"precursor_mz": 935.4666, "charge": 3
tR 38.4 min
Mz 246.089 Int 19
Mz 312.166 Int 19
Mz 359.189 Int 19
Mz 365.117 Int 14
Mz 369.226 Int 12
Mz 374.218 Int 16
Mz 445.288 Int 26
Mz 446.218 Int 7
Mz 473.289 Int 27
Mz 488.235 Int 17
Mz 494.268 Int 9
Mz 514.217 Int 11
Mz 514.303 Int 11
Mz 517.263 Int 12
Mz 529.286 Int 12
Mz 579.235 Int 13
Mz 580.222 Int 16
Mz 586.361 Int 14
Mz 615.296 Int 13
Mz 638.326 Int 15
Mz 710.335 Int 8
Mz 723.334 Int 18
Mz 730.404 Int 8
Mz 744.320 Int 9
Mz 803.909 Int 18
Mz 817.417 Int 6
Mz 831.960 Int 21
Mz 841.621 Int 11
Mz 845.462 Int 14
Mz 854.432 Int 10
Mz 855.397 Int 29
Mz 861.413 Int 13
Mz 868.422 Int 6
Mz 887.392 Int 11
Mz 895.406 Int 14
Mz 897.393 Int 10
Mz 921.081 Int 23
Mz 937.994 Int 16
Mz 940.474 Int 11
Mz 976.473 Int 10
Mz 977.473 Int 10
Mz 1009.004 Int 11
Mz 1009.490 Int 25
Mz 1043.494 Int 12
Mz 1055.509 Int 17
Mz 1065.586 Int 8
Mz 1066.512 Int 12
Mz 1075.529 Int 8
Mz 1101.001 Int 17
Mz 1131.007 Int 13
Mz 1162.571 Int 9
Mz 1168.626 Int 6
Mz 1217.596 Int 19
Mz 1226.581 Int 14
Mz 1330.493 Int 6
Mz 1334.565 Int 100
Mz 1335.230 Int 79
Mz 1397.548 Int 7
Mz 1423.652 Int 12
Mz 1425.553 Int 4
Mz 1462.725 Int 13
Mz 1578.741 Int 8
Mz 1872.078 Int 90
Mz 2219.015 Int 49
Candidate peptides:
* ILM(+15.99)VISDGAPVDDSTLSVNSGHYLER, probability 0.90
Molecular formula: C120H194N32O43S | Calculated mass: 2803.3698 Da | Bonds covered: 9 of 25 | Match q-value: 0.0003 | From protein: Cobaltochelatase subunit CobT (CCNA_00708, A0A0H3C7M1) | Organism: Caulobacter vibrioides | Precursor neutral mass: 2803.378 Da
Fragment matches:
Mz 246.089 Int 19 n/a
Mz 312.166 Int 19 n/a
Mz 359.189 Int 19 y5 2+
Mz 365.117 Int 14 n/a
Mz 369.226 Int 12 n/a
Mz 374.218 Int 16 b3
Mz 445.288 Int 26 a4
Mz 446.218 Int 7 n/a
Mz 473.289 Int 27 b4
Mz 488.235 Int 17 y8 2+
Mz 494.268 Int 9 n/a
Mz 514.217 Int 11 n/a
Mz 514.303 Int 11 n/a
Mz 517.263 Int 12 n/a
Mz 529.286 Int 12 n/a
Mz 579.235 Int 13 n/a
Mz 580.222 Int 16 n/a
Mz 586.361 Int 14 b5
Mz 615.296 Int 13 n/a
Mz 638.326 Int 15 n/a
Mz 710.335 Int 8 n/a
Mz 723.334 Int 18 n/a
Mz 730.404 Int 8 n/a
Mz 744.320 Int 9 n/a
Mz 803.909 Int 18 n/a
Mz 817.417 Int 6 n/a
Mz 831.960 Int 21 n/a
Mz 841.621 Int 11 n/a
Mz 845.462 Int 14 n/a
Mz 854.432 Int 10 n/a
Mz 855.397 Int 29 n/a
Mz 861.413 Int 13 y7
Mz 868.422 Int 6 n/a
Mz 887.392 Int 11 n/a
Mz 895.406 Int 14 n/a
Mz 897.393 Int 10 n/a
Mz 921.081 Int 23 n/a
Mz 937.994 Int 16 n/a
Mz 940.474 Int 11 n/a
Mz 976.473 Int 10 n/a
Mz 977.473 Int 10 n/a
Mz 1009.004 Int 11 y19 2+
Mz 1009.490 Int 25 n/a
Mz 1043.494 Int 12 n/a
Mz 1055.509 Int 17 n/a
Mz 1065.586 Int 8 n/a
Mz 1066.512 Int 12 y20 2+
Mz 1075.529 Int 8 n/a
Mz 1101.001 Int 17 y21-H2O 2+
Mz 1131.007 Int 13 n/a
Mz 1162.571 Int 9 n/a
Mz 1168.626 Int 6 n/a
Mz 1217.596 Int 19 n/a
Mz 1226.581 Int 14 n/a
Mz 1330.493 Int 6 n/a
Mz 1334.565 Int 100 n/a
Mz 1335.230 Int 79 n/a
Mz 1397.548 Int 7 n/a
Mz 1423.652 Int 12 n/a
Mz 1425.553 Int 4 n/a
Mz 1462.725 Int 13 y13
Mz 1578.741 Int 8 n/a
Mz 1872.078 Int 90 n/a
Mz 2219.015 Int 49 y21

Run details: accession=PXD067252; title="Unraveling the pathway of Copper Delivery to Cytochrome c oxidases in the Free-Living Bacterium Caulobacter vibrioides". Taxon: Caulobacter vibrioides NA1000. The sample: strain: NA1000; material: whole cells. Digested with trypsin. Instrument of acquisition: timsTOF Pro.